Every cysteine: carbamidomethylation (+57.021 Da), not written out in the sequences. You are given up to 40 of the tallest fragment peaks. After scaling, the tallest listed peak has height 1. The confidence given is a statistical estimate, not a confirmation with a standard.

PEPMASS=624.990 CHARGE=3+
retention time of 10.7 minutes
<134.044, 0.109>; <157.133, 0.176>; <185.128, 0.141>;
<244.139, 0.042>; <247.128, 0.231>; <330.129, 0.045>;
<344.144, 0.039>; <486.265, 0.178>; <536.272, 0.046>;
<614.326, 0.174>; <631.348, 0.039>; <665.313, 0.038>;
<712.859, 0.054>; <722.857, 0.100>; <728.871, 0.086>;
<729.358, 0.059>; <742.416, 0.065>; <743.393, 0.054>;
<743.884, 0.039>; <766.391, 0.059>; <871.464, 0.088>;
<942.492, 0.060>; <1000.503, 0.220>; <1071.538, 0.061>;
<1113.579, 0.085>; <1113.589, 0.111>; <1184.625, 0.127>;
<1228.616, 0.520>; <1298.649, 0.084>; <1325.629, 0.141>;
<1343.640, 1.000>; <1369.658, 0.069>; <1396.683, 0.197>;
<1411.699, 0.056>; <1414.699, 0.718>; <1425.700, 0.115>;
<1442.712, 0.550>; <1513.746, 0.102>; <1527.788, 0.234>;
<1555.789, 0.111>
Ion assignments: 1343.640 b11, 1442.712 b12, 1228.616 b10, 1527.788 a13, 247.128 y2, 1000.503 b8, 486.265 b4, 157.133 IA-CO internal, 614.326 b5, 185.128 IA internal, 1325.629 b11-H2O, 1425.700 b12-NH3, 1555.789 b13, 1113.589 b9, 134.044 y1, 871.464 b7, 742.416 b6, 712.859 b12-H2O^2, 330.129 DDV internal, 244.139 b2, 344.144 LDD internal
Matches:
  SRIEQKEELDDVIALD (0.99)
Chemical formula: C79H133N21O31 | Calculated mass: 1871.9476 Da | Cleavages seen: 13 of 15 | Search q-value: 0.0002 | Residues the ladder does not order: S1-R2, I3-E4

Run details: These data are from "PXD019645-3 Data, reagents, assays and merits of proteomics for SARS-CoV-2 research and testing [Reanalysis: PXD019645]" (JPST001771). The sample: material: cells. The peptides come from proteins digested with trypsin. Instrument for these spectra: Orbitrap Fusion Lumos.